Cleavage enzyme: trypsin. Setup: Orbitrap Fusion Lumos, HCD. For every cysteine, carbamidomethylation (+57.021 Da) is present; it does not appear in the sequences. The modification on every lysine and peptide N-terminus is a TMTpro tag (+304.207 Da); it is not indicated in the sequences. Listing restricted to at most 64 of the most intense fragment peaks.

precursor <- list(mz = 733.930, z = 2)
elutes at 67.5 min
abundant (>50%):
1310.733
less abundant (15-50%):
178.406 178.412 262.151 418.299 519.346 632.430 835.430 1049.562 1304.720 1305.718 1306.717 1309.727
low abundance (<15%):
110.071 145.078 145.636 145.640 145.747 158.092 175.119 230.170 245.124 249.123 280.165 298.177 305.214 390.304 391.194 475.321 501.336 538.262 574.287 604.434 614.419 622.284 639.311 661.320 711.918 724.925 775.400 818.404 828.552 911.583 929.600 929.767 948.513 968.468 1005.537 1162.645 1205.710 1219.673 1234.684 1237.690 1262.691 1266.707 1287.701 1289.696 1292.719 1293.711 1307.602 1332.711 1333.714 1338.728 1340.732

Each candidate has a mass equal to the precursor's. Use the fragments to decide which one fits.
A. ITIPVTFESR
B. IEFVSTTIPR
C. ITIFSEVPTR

The answer is A, ITIPVTFESR. b and y ions with a match: 14 for A, 4 for B and 8 for C.

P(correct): 99%
Fragment annotation: 1049.562 [y9] | 262.151 [y2] | 835.430 [y7] | 632.430 [b3] | 418.299 [b1] | 519.346 [b2] | 175.119 [y1] | 724.925 [parent-H2O 2+] | 390.304 [a1] | 614.419 [b3-H2O] | 818.404 [y7-NH3] | 305.214 [whole tag] | 948.513 [y8] | 828.552 [b5] | 929.600 [b6] | 574.287 [internal-PVTFE] | 501.336 [b2-H2O] | 245.124 [y2-NH3] | 1205.710 [b8] | 604.434 [a3] | 622.284 [y5-NH3] | 538.262 [y4] | 280.165 [internal-PVT-H2O] | 298.177 [internal-PVT] | 391.194 [y3] | 249.123 [internal-TF] | 911.583 [b6-H2O] | 158.092 [y1-NH3] | 639.311 [y5] | 661.320 [internal-PVTFES]